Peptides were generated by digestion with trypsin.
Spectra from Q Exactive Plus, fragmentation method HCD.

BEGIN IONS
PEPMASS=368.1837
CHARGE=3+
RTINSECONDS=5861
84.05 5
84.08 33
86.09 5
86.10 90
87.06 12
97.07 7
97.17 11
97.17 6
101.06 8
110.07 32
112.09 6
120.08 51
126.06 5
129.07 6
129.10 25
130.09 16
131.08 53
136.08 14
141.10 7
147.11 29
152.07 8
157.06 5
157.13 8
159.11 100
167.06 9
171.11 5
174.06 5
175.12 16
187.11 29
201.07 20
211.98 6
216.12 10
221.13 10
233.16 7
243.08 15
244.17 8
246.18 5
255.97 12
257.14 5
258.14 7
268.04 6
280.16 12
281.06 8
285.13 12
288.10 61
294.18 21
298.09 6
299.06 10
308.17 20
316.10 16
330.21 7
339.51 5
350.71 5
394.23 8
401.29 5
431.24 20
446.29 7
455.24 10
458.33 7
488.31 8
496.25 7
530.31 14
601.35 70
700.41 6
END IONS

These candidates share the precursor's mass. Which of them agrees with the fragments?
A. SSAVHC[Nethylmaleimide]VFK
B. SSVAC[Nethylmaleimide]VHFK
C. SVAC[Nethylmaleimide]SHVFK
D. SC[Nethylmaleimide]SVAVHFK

Final answer: D, SC[Nethylmaleimide]SVAVHFK. Matching b and y ions: 2 for A, 5 for B, 5 for C and 10 for D.

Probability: 0.99
Labelled peaks:
84.08  imm. K-NH3
110.07  imm. H
120.08  imm. F
129.10  y1-H2O
130.09  y1-NH3
147.11  y1
216.12  y3^2
258.14  int(SVA)
288.10  a2
294.18  y2
298.09  b2-H2O
308.17  int(AVH)
316.10  b2
350.71  y6^2
394.23  y7^2
431.24  y3
455.24  int(AVHF)
530.31  y4
601.35  y5
700.41  y6